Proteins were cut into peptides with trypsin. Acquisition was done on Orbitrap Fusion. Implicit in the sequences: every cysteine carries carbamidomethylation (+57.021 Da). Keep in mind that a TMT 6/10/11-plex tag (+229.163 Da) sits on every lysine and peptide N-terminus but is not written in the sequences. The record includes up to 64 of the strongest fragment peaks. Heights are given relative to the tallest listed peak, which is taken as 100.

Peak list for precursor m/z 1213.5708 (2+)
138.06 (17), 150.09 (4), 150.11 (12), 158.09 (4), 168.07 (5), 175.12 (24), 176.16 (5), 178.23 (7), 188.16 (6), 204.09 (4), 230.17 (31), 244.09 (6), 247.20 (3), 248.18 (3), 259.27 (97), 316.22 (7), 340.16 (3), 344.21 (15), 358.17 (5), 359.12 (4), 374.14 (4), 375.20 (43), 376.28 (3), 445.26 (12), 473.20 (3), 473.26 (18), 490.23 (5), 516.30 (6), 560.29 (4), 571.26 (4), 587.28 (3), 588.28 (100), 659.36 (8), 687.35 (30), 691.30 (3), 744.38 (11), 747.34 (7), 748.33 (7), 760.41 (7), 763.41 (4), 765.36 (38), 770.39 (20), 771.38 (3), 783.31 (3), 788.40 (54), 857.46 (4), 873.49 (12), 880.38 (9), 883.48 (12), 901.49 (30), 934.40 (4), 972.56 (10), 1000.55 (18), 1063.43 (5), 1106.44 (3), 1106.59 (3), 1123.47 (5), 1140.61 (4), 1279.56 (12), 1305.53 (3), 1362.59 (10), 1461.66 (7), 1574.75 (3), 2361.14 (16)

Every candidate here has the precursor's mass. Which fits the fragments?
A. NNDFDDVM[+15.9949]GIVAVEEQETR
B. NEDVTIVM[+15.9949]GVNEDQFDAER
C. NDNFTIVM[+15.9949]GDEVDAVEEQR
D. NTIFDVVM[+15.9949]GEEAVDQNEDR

B, NEDVTIVM[+15.9949]GVNEDQFDAER. Matches among the b and y ions: 2 for A, 14 for B, 2 for C and 3 for D.

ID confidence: high, 99%
Explained peaks:
- 158.09: y1-NH3
- 175.12: y1
- 230.17: tag ion
- 244.09: int NE
- 316.22: a1
- 344.21: b1
- 358.17: y3-NH3
- 359.12: int NED
- 375.20: y3
- 445.26: a2
- 473.20: y4-NH3
- 473.26: b2
- 490.23: y4
- 560.29: a3
- 571.26: b3-NH3
- 588.28: b3
- 659.36: a4
- 687.35: b4
- 747.34: y6-H2O
- 748.33: y6-NH3
- 760.41: a5
- 765.36: y6
- 770.39: b5-H2O
- 771.38: b5-NH3
- 788.40: b5
- 873.49: a6
- 880.38: y7
- 883.48: b6-H2O
- 901.49: b6
- 972.56: a7
- 1000.55: b7
- 1106.44: y9-NH3
- 1123.47: y9
- 1140.61: b9-CH4SO
- 1279.56: y11
- 1362.59: y12-CH4SO
- 1461.66: y13-CH4SO
- 1574.75: y14-CH4SO